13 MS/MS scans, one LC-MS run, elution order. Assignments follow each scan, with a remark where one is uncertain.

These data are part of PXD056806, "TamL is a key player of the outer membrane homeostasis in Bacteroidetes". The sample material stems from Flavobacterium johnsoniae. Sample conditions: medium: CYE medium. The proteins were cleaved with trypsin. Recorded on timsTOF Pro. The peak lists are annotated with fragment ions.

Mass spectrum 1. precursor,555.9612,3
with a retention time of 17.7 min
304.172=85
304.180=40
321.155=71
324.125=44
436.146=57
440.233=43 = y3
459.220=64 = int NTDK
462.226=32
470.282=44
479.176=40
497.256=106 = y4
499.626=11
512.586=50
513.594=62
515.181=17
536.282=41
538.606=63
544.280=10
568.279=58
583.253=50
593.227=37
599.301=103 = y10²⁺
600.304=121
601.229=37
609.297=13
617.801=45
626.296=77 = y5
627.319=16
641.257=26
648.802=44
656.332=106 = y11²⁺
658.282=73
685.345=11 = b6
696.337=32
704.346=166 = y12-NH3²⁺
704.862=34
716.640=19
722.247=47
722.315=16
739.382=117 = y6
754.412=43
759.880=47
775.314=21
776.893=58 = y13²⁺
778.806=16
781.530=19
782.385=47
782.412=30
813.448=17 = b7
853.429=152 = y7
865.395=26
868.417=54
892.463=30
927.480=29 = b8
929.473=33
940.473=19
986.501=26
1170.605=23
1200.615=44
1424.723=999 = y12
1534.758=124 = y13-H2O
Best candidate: IQINTDKNIEGHQR
Reliability: firm, 99%

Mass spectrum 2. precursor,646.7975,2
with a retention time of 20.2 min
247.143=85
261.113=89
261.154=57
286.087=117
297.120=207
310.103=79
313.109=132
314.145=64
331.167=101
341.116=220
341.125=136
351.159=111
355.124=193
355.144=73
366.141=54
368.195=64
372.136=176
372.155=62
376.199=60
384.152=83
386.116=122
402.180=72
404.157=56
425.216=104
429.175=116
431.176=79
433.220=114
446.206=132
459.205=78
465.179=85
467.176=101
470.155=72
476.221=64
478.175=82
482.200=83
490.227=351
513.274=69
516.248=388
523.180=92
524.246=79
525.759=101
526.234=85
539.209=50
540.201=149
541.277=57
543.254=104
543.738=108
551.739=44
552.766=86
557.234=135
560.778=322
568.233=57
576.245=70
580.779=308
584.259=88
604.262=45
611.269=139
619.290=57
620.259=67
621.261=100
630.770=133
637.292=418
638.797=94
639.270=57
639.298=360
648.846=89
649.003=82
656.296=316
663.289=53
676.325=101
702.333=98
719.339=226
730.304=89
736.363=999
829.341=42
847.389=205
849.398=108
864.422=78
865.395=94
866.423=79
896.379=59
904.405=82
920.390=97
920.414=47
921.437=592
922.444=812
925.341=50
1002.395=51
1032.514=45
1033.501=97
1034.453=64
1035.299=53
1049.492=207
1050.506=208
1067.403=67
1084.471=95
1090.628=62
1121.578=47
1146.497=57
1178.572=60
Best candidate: none found

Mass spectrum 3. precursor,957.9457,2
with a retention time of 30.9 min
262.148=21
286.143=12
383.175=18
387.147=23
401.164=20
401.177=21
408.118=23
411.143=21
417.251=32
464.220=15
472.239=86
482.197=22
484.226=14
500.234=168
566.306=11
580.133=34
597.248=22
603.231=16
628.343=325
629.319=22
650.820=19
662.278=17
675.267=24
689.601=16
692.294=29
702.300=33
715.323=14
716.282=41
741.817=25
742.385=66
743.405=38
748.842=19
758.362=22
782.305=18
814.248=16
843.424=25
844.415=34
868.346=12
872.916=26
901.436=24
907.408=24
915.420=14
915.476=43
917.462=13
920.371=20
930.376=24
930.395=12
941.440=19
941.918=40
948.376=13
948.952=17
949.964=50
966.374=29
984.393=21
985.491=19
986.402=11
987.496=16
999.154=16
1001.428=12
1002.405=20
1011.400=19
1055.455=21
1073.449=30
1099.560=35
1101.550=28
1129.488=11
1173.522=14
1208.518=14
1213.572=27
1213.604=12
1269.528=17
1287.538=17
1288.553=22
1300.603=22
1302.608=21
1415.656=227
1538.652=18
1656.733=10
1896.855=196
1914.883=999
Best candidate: no confident match

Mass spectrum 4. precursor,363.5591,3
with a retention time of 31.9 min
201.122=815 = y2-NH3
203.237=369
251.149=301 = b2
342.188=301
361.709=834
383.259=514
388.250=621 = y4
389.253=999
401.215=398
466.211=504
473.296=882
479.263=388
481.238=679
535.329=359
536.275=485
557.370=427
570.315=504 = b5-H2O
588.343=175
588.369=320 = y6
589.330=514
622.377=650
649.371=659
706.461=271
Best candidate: HILHSLGIAK
Reliability: good, 90%

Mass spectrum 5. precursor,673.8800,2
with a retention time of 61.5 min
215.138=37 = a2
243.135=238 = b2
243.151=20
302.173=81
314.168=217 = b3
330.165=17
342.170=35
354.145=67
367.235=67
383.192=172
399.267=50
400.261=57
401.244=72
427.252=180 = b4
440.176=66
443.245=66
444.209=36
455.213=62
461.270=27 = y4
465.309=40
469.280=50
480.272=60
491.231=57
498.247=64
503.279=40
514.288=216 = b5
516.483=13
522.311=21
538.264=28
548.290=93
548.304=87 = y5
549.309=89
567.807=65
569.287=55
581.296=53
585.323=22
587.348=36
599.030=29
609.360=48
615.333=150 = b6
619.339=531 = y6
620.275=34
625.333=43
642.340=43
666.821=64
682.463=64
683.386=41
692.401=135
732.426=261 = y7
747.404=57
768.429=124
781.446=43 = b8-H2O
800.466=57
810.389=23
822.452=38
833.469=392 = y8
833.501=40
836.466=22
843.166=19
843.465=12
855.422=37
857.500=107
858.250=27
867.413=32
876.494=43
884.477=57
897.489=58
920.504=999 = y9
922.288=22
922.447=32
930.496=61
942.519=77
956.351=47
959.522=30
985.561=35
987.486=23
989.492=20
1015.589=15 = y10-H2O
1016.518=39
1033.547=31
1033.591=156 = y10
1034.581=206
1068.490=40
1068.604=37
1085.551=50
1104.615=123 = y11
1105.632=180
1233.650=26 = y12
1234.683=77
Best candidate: IEAISTIASNISK
Reliability: firm, 99%

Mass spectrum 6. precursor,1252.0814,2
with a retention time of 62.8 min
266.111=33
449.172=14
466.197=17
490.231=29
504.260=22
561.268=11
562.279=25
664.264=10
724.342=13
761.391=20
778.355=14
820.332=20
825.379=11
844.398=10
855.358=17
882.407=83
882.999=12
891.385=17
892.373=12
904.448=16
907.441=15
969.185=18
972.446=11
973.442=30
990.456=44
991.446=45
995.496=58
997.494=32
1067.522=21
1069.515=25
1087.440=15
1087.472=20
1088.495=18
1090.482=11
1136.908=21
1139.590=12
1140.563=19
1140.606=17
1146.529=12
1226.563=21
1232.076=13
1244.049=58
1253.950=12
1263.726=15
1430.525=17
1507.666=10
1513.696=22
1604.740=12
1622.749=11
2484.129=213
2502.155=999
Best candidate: unidentified
Part of the spectrum fits: TNIFADDNVSSSNAALGTYASNNR/2 at m/z 1251.57, with 724.342 -> y6; 882.407 -> y8; 891.385 -> b8; 990.456 -> b9; 995.496 -> y9; 1507.666 -> b15

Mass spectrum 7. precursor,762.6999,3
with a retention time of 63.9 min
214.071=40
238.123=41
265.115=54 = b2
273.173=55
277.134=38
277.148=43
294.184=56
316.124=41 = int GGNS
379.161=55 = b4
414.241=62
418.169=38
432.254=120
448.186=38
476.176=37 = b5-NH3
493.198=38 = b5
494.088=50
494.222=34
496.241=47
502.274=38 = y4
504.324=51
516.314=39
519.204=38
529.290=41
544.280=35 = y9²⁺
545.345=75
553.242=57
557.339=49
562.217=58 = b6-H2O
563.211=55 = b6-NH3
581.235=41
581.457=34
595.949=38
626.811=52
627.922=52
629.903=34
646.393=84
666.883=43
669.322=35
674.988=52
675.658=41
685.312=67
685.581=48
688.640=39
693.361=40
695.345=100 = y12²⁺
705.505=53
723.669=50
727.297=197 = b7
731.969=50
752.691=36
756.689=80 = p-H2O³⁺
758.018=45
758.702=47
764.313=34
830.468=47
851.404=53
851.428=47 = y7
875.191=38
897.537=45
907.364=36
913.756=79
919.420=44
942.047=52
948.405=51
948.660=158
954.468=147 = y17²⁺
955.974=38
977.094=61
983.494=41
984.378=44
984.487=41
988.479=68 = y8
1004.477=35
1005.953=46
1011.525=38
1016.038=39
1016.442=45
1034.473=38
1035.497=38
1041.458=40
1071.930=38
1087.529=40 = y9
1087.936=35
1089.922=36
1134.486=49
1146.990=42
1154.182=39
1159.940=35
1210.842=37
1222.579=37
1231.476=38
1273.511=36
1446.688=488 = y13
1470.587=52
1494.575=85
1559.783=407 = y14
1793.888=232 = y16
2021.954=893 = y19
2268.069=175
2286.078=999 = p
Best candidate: TYGGNSFIGTSNVHFAMVNNR
Reliability: firm, 99%

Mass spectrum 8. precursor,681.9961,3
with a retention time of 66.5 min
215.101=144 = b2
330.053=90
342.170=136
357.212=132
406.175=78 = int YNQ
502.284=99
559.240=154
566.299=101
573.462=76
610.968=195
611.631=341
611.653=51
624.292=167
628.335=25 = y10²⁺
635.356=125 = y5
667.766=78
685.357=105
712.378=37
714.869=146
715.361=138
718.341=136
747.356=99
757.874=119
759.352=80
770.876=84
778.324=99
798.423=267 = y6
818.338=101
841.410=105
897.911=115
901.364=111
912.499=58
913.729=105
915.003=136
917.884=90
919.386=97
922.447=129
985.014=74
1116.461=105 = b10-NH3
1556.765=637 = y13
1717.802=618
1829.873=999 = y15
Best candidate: DVLC(+57.02)EGDDKTLYNQVFK
Reliability: good, 90%

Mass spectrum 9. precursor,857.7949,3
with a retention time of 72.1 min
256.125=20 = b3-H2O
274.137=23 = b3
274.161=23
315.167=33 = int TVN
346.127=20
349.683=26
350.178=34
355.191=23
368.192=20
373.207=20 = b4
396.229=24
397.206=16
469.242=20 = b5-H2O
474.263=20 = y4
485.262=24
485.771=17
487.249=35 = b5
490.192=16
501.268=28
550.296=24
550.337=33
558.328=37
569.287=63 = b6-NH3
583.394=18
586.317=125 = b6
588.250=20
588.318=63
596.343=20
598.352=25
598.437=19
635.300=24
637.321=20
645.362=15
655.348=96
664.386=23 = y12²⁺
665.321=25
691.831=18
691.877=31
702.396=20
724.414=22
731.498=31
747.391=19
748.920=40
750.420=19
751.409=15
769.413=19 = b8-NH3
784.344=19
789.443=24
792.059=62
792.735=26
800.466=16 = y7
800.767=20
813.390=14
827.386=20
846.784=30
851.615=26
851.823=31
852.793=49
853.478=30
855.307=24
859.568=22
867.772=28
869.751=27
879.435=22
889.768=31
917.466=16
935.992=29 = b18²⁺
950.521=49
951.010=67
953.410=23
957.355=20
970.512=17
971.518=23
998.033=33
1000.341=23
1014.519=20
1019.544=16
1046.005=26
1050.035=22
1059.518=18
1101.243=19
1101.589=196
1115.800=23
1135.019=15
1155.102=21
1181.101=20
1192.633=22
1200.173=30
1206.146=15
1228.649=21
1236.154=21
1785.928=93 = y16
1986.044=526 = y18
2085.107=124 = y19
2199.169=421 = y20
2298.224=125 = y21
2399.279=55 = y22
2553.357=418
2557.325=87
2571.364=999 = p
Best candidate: TATVNVSLEEEATQLKGVNIVAER
Reliability: good, 90%

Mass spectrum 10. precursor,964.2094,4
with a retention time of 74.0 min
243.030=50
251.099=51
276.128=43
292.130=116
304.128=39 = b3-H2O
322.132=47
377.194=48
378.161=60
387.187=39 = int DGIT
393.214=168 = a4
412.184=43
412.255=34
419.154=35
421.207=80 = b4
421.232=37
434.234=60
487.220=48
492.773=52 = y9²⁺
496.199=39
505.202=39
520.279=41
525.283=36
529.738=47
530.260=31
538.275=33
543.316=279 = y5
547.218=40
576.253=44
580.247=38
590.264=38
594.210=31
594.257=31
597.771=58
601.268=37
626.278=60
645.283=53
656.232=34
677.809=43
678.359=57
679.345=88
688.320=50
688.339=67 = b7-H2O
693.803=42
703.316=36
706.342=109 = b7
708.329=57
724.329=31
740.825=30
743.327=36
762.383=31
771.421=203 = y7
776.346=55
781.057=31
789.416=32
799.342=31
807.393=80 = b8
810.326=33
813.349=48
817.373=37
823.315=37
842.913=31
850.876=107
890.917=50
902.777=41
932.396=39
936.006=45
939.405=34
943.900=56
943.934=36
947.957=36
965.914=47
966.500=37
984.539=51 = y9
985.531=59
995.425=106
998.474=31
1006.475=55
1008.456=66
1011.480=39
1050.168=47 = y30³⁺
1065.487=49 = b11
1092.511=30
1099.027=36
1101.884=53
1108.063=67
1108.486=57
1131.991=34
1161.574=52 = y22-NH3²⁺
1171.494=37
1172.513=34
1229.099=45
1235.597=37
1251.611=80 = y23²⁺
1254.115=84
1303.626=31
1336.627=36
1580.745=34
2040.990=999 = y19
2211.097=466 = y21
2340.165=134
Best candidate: GTYVDGITSGNDATYQGIPATTHDEASFNVDIPLADK
Reliability: good, 90%

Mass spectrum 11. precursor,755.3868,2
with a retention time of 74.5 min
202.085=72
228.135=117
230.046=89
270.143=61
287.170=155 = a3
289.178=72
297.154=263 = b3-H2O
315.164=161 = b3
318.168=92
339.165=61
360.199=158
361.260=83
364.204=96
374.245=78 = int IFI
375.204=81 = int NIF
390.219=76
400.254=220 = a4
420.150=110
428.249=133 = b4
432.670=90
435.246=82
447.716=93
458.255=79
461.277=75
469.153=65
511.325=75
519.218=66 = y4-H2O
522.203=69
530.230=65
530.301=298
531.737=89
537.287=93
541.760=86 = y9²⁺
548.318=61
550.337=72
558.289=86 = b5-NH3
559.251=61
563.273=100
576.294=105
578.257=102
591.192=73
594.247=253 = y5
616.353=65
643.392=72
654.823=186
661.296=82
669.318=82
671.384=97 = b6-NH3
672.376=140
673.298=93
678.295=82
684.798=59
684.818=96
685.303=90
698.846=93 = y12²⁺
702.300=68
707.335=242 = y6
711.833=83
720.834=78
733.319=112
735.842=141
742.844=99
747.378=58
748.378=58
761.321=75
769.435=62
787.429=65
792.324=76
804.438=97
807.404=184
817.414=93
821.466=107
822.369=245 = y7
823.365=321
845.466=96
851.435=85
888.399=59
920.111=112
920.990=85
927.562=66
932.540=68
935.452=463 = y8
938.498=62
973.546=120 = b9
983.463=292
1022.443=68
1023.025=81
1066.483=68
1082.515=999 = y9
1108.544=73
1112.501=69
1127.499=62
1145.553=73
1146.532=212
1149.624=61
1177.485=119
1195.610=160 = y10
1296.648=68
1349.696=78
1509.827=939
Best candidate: LSNIFIDLGC(+57.02)ETK
Reliability: firm, 99%

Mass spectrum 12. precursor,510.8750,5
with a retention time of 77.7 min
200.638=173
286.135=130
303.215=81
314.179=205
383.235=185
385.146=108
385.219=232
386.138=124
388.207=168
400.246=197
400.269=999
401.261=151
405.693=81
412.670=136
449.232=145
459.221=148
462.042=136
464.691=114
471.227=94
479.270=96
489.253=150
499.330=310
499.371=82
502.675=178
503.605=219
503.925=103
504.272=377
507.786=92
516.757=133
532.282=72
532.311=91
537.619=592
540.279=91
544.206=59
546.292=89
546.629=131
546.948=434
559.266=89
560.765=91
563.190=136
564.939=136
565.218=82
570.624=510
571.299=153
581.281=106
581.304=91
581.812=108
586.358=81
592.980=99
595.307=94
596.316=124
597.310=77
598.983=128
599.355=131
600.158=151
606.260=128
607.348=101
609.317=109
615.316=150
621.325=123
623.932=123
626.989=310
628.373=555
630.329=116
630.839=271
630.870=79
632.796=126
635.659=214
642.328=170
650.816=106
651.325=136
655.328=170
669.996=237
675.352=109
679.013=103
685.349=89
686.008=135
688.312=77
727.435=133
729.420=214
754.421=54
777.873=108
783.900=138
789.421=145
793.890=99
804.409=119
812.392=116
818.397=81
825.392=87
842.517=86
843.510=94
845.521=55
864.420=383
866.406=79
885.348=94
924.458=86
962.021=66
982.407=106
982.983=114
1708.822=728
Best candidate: not identified

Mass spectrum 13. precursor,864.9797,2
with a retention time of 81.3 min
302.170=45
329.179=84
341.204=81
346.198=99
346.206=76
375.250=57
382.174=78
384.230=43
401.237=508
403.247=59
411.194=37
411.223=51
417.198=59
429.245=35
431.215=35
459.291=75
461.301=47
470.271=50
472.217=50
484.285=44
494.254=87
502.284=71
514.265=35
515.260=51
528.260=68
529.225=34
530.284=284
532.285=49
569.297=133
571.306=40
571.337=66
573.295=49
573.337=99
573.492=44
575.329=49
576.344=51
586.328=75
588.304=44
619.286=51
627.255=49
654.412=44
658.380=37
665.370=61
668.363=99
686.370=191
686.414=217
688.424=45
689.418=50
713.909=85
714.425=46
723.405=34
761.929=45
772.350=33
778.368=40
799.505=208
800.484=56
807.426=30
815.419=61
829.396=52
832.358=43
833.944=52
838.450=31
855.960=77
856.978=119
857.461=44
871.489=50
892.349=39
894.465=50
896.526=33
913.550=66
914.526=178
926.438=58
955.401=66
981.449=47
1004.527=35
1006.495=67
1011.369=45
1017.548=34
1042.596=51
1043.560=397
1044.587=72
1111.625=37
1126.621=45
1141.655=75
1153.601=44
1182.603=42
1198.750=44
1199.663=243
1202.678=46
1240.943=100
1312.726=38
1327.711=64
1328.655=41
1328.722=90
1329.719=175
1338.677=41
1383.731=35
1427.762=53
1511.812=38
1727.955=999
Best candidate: none found
Part of the spectrum fits: TSLVEGVENILNLQAK/2 at m/z 864.48, with 302.170 -> b3; 346.206 -> y3; 401.237 -> b4; 459.291 -> y4; 530.284 -> b5; 573.337 -> y5; 686.370 -> b7; 799.505 -> y7; 815.419 -> b8; 913.550 -> y8; 1042.596 -> y9; 1141.655 -> y10